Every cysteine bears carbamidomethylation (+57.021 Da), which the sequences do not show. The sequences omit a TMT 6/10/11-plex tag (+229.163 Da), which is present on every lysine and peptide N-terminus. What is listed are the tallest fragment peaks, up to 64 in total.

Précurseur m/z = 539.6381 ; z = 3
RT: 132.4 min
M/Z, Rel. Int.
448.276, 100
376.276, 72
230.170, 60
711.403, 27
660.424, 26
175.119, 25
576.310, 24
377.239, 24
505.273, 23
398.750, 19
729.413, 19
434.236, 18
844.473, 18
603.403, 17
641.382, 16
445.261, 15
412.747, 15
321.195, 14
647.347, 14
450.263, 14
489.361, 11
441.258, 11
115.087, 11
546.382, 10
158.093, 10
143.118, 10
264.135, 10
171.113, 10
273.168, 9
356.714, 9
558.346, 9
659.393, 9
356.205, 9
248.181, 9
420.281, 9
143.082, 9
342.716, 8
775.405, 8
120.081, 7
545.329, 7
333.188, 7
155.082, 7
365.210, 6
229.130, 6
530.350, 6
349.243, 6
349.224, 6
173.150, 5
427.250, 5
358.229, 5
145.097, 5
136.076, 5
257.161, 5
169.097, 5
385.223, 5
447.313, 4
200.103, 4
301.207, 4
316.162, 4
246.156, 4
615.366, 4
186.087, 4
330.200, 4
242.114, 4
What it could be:
  FAPPSLGAAAATSAR	firm, 99%
Modifications: only the fixed ones | Calculated mass: 1615.8885 Da | Mass error: +2.5 ppm | Explained intensity: 47% | Bonds covered: 12 of 14 | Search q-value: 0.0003 | Stretches of unproven order: P4-S5, G7-A8
Assigned peaks: [(120.08, "F immonium"), (158.09, "y1-NH3"), (175.12, "y1"), (200.10, "int. GAA"), (229.13, "y2-NH3"), (230.17, "tag ion"), (246.16, "y2"), (316.16, "y3-NH3"), (333.19, "y3"), (349.24, "a1"), (377.24, "b1"), (420.28, "a2"), (434.24, "y4"), (448.28, "b2"), (505.27, "y5"), (545.33, "b3"), (576.31, "y6"), (647.35, "y7"), (711.40, "b5-H2O"), (729.41, "b5"), (775.41, "y9")]
Probably co-isolated: AGSLTAGGLGGGLK (3+), giving b2 358.23, y1 376.28, b3 445.26, y2 489.36, y3 546.38, b4 558.35, y4 603.40, b5 659.39, y5 660.42, b8 844.47

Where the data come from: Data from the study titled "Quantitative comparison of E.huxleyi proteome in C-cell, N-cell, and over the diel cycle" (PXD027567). Taxon: Emiliania huxleyi. Enzymatic digestion was performed using trypsin. Fragmentation: HCD; instrument: Q Exactive HF.